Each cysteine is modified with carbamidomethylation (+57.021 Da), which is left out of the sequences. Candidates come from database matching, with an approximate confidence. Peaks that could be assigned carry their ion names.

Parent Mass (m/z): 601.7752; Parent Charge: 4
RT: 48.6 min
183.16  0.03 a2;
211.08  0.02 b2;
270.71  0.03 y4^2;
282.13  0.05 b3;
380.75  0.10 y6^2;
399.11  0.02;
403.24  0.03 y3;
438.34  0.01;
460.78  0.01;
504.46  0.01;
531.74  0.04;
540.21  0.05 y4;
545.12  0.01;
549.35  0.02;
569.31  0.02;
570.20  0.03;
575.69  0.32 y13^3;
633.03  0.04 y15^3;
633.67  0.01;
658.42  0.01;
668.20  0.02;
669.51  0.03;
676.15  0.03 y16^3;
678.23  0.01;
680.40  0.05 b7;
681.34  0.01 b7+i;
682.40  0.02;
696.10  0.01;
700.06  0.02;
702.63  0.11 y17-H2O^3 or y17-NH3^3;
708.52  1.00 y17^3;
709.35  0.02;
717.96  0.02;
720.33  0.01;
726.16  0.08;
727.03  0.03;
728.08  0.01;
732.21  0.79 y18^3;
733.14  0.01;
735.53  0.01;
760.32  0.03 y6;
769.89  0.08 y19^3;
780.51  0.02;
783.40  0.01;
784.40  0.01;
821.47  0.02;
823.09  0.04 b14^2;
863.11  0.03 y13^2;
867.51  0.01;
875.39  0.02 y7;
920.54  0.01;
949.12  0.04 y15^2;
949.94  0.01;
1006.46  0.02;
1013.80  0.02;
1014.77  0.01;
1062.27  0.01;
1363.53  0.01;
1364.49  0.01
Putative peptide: PLAPEGDNRVWYMDGYHNNR, secure
Formula: C105H150N32O32S
Calculated mass: 2403.0815 Da
Explained intensity: 81%
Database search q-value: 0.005
Cleavage: one end was not made by the enzyme
Order not fixed by the main ion series: G6-D7, N8-M13, G15-Y16, N18-R20

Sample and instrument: The study's record names Mus musculus and Rattus norvegicus. Sample details: method: Orbitrap Elite, nanoLC-MS/MS, CID top-10, positive; genotype: wild type; treatment: affinity purification with anti-His-tag antibody. The enzyme used for digestion was trypsin. Dissociation method: CID. Fragment masses are of low resolution, good to about 0.5 m/z.